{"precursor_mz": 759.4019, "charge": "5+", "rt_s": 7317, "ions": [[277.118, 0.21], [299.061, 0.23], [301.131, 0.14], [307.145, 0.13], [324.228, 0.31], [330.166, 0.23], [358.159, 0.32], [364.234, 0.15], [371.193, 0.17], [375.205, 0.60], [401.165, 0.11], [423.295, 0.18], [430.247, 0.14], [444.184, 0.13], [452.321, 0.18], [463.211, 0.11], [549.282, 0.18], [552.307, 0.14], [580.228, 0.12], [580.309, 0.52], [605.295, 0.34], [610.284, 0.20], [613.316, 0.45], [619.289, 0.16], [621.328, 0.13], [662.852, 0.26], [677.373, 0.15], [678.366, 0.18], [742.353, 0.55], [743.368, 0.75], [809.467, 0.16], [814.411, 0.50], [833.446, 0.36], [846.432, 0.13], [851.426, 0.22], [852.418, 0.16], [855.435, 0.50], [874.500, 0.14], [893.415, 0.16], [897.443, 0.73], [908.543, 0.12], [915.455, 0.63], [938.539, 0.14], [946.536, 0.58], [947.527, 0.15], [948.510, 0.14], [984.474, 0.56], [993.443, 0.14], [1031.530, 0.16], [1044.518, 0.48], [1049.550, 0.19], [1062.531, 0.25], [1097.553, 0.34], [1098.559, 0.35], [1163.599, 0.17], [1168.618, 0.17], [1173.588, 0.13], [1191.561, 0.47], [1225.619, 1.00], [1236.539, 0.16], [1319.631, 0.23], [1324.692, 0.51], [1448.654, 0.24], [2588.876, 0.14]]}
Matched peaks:
internal-FE: 277.118
internal-HY: 301.131
internal-PII: 324.228
b3: 330.166
internal-EID: 358.159
internal-ILH: 364.234
internal-QEI: 371.193
y3: 375.205
internal-PIIV: 423.295
internal-LKPI: 452.321
y9 2+: 549.282
b5: 580.309
y5: 605.295
y11 2+: 613.316
y12 2+: 662.852
y6: 742.353
b6: 743.368
b7: 814.411
y7: 855.435
b8-H2O: 897.443
b8: 915.455
y8: 984.474
b9-H2O: 1044.518
b9: 1062.531
y9: 1097.553
y9 M+1: 1098.559
y10: 1168.618
b10: 1191.561
y11: 1225.619
b11: 1319.631
y12: 1324.692
b12: 1448.654
Proposed peptides: {"SEILHYATFEQEIDELKPIIVVGALELHTEPMK": "99%"}
Chemical formula: C173H274N40O53S
Monoisotopic mass: 3791.9696 Da
Precursor mass error: +0.9 ppm
Share of listed intensity explained: 69%
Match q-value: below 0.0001
Measured neutral mass: 3791.973 Da
Stretches of unproven order: S1-I3, L4-H5, I13-V21, T29-E30, P31-K33

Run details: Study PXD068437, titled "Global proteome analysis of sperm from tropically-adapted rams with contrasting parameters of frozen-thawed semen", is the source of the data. Organism of origin: Ovis aries. Label-free shotgun proteomics of sperm from tropically adapted hair rams classified as high or low semen freezability based on the loss of post-thaw motility. Each ram contributed two pooled sperm samples, from odd- and even-numbered collection days, each run in technical duplicate. The aim was to find proteins linked to sperm cryotolerance. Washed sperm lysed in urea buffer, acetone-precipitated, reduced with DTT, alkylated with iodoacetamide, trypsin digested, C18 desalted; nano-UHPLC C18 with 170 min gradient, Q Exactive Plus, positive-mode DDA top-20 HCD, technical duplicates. Conditions of this sample: strain: hair sheep. Peptides were produced with trypsin as the protease. Mass spectrometer used: Q Exactive Plus.